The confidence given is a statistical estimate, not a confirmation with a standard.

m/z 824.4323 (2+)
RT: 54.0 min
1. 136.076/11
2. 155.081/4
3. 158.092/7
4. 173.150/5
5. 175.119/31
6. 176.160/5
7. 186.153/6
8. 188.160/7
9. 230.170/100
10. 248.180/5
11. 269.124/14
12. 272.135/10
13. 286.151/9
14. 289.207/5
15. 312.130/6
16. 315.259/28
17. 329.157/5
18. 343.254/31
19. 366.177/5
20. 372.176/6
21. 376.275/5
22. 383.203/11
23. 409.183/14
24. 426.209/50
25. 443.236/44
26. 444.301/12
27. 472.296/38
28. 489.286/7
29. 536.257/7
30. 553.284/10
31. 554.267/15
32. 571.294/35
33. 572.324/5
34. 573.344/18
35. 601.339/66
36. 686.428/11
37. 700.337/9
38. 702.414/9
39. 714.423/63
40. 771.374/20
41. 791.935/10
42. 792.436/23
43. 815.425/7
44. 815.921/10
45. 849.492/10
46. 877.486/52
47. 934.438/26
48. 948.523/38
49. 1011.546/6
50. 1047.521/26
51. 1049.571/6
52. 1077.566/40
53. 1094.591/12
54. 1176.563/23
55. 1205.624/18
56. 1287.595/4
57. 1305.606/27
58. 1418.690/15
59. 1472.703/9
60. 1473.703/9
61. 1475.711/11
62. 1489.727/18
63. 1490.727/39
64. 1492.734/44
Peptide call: [+229.1629]-LEELYAEQPGNR, 0.99
Mods: a TMT 6/10/11-plex tag on the N-terminus
Formula: C69[13C]4H115N18[15N]O24
Matched intensity: 74%
Cleavages seen: 9 of 11
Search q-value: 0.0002
From protein: Proteasome-associated protein ECM29 homolog (CG8858, Q9V677)
Measured neutral mass: 1646.850 Da
Order not fixed by the main ion series: P9-N11
Fragment matches:
1. 136.076/11 imm(Y)
2. 155.081/4 int(PG)
3. 158.092/7 y1-NH3
4. 173.150/5 none
5. 175.119/31 y1
6. 176.160/5 none
7. 186.153/6 none
8. 188.160/7 none
9. 230.170/100 intact tag
10. 248.180/5 none
11. 269.124/14 int(PGN)
12. 272.135/10 y2-NH3
13. 286.151/9 none
14. 289.207/5 none
15. 312.130/6 none
16. 315.259/28 a1
17. 329.157/5 y3-NH3
18. 343.254/31 b1
19. 366.177/5 none
20. 372.176/6 int(EEL)
21. 376.275/5 none
22. 383.203/11 none
23. 409.183/14 none
24. 426.209/50 y4-NH3
25. 443.236/44 y4
26. 444.301/12 a2
27. 472.296/38 b2
28. 489.286/7 none
29. 536.257/7 none
30. 553.284/10 none
31. 554.267/15 y5-NH3
32. 571.294/35 y5
33. 572.324/5 none
34. 573.344/18 a3
35. 601.339/66 b3
36. 686.428/11 a4
37. 700.337/9 y6
38. 702.414/9 none
39. 714.423/63 b4
40. 771.374/20 y7
41. 791.935/10 none
42. 792.436/23 none
43. 815.425/7 prec-H2O^2
44. 815.921/10 prec-NH3^2
45. 849.492/10 a5
46. 877.486/52 b5
47. 934.438/26 y8
48. 948.523/38 b6
49. 1011.546/6 none
50. 1047.521/26 y9
51. 1049.571/6 a7
52. 1077.566/40 b7
53. 1094.591/12 none
54. 1176.563/23 y10
55. 1205.624/18 b8
56. 1287.595/4 y11-H2O
57. 1305.606/27 y11
58. 1418.690/15 none
59. 1472.703/9 none
60. 1473.703/9 none
61. 1475.711/11 none
62. 1489.727/18 none
63. 1490.727/39 none
64. 1492.734/44 none

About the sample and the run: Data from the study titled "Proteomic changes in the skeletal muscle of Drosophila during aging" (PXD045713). The sample was sourced from Drosophila melanogaster. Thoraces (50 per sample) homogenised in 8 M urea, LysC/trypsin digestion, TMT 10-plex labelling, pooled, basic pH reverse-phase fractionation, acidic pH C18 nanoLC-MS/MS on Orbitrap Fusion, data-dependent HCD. Protease: trypsin. For these measurements the instrument was Orbitrap Fusion and fragmentation was done by HCD.